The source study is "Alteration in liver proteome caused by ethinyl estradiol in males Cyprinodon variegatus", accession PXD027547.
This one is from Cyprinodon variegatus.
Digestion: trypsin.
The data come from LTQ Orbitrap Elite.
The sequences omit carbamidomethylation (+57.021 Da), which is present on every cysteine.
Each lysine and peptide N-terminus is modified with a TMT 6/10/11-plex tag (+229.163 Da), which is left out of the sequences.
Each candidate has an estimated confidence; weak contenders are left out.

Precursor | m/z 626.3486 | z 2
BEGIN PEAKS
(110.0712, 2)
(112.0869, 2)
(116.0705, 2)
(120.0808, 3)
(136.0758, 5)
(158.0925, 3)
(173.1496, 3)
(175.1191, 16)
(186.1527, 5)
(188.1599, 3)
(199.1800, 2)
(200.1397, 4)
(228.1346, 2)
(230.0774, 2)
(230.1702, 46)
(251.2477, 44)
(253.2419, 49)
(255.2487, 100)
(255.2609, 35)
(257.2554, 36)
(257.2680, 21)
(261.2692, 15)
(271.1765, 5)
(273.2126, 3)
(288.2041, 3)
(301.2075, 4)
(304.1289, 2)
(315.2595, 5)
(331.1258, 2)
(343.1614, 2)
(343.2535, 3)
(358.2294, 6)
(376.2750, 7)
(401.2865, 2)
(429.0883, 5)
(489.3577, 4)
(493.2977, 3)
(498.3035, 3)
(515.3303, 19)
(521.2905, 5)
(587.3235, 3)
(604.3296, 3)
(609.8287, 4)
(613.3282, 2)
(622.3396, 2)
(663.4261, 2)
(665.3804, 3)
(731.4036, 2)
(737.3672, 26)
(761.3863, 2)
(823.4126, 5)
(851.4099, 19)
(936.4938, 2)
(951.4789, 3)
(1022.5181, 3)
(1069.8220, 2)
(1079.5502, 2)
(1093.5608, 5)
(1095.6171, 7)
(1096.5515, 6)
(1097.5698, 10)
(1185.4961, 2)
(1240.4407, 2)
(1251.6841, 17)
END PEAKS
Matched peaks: 112.0869: immonium R-NH3, 136.0758: immonium Y, 158.0925: y1-NH3, 175.1191: y1, 230.1702: intact tag, 271.1765: y2-NH3, 273.2126: a1, 288.2041: y2, 301.2075: b1, 331.1258: int TDN, 343.1614: int DNL, 358.2294: b2, 401.2865: y3, 493.2977: a3, 498.3035: y4-NH3, 515.3303: y4, 521.2905: b3, 604.3296: b4-H2O, 613.3282: y5-NH3, 622.3396: b4, 731.4036: y6, 737.3672: b5, 823.4126: a6, 851.4099: b6, 1251.6841: prec
Candidate: AGYTDNLIR
Reliability: firm
Modifications: only the fixed ones; Formula: C52[13C]4H91N14[15N]O17; Explained intensity: 33%; Backbone bonds with an ion: 8 of 8; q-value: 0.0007; Protein match: Small ribosomal subunit protein RACK1 (A0A3Q2DCN2); Residues: 300-308; Species: Cyprinodon variegatus; Measured neutral mass: 1250.683 Da; Termini: one end was not made by the enzyme; Residues whose order the peaks leave open: none